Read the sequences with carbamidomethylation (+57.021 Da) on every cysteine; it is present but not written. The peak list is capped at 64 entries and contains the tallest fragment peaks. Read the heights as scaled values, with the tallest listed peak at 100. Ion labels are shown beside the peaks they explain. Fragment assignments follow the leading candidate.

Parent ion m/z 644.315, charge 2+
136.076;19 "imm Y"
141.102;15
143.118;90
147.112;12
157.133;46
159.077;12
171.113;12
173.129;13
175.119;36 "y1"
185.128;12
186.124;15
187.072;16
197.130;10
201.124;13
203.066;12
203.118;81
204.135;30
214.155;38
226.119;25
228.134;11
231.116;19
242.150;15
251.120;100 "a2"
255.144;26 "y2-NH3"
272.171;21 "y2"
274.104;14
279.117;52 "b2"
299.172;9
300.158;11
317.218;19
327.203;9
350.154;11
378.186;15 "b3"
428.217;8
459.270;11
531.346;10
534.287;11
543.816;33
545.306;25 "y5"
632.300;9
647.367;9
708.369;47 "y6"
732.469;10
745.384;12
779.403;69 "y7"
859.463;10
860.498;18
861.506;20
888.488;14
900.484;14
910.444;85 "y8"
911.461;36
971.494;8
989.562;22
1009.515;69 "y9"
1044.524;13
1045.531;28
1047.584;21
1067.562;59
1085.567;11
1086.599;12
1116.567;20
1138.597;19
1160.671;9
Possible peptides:
- FMVMAYSSVPR [0.99]
Modifications: none | Molecular formula: C58H90N14O15S2 | Source protein: ABC-type branched-chain amino acid transport systems, livK-like periplasmic component (Rmet_3976, Q1LG82) | Residues: 126-136

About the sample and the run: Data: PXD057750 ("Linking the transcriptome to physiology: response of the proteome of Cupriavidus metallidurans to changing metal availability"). Sample: Cupriavidus metallidurans CH34. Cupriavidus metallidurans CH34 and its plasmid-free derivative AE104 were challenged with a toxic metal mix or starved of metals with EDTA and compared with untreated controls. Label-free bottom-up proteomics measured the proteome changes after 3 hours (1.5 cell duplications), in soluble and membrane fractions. Recorded for this sample: medium: Tris-buffered mineral salt medium with sodium gluconate. The proteins had been digested by trypsin. Precursors were fragmented using HCD; instrument: Orbitrap Exploris 480.